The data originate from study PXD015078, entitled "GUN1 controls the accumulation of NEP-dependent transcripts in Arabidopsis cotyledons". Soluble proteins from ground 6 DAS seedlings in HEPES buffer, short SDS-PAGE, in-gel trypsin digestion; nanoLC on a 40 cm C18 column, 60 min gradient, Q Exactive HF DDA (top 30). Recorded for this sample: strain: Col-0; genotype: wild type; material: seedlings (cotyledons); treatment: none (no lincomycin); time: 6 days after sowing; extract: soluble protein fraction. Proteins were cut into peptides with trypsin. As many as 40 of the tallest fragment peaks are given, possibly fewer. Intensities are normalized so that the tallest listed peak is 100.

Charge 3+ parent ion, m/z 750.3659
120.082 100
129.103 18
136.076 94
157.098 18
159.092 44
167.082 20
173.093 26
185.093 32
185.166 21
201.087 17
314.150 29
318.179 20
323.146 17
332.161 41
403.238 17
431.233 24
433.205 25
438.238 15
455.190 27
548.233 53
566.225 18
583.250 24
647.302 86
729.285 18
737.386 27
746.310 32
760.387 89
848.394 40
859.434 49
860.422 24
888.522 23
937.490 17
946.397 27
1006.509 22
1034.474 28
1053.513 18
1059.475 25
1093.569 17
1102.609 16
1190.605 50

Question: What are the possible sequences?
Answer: AEPGANDQYLPSFVIVDDNGK, probability 99%

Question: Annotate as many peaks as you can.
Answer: 120.082 (immonium F); 129.103 (y1-H2O); 136.076 (immonium Y); 157.098 (internal PS-CO); 167.082 (internal PS-H2O); 173.093 (a2); 185.093 (internal PS); 201.087 (b2); 314.150 (internal PSF-H2O); 318.179 (y3); 332.161 (internal PSF); 431.233 (internal PSFV); 433.205 (y4); 455.190 (internal PGAND); 548.233 (y5); 583.250 (internal PGANDQ); 647.302 (y6); 760.387 (y7); 946.397 (b9); 1006.509 (y9); 1059.475 (b10); 1093.569 (y10); 1190.605 (y11)

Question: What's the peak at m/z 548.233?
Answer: The ion y5 accounts for m/z 548.233: the last 5 residues (DDNGK), charge 1+.